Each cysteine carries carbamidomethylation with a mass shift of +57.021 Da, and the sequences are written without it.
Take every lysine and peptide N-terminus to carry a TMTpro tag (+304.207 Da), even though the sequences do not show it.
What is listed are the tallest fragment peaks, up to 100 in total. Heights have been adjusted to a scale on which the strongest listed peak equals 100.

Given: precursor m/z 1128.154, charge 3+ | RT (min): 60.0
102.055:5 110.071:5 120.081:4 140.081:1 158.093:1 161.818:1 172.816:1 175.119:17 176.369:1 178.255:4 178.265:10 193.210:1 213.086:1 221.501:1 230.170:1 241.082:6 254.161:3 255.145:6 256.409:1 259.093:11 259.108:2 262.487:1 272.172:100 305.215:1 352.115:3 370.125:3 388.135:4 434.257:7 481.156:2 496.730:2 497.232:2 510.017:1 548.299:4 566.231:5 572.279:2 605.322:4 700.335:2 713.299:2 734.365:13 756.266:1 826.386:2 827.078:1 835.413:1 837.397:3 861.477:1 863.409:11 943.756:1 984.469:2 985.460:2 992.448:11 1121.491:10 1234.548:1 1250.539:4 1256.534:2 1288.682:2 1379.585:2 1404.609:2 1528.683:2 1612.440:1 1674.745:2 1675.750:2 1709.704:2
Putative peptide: ENGEEEEEEEAEFGEEDLFHQQGDPR (confidence 0.99)
PTMs: only the fixed ones
Formula: C135[13C]7H205N35[15N]2O59
Theoretical neutral mass: 3381.4354 Da
Source protein: Lamin-B2 (Lmnb2, P21619)
Position in protein: 562-587
Observed mass: 3381.440 Da
Interpreted peaks: [(102.055, "imm(E)"), (110.071, "imm(H)"), (120.081, "imm(F)"), (158.093, "y1-NH3"), (175.119, "y1"), (213.086, "internal DP"), (241.082, "internal EE-H2O"), (254.161, "y2-H2O"), (255.145, "y2-NH3"), (259.093, "internal EE"), (272.172, "y2"), (305.215, "whole tag"), (370.125, "internal EEE-H2O"), (388.135, "internal EEE"), (434.257, "b1"), (548.299, "b2"), (572.279, "y5"), (605.322, "b3"), (700.335, "y6"), (734.365, "b4"), (835.413, "a5"), (837.397, "y7"), (863.409, "b5"), (984.469, "y8"), (992.448, "b6"), (1121.491, "b7"), (1250.539, "b8"), (1379.585, "b9"), (1674.745, "y14"), (1675.750, "y14 13C")]

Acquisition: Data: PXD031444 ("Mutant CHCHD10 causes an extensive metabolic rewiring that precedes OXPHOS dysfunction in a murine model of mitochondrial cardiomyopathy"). Source species: Mus musculus. Sample conditions: material: heart. For digestion, trypsin was used. MS instrument: Orbitrap Fusion Lumos | fragmentation: HCD.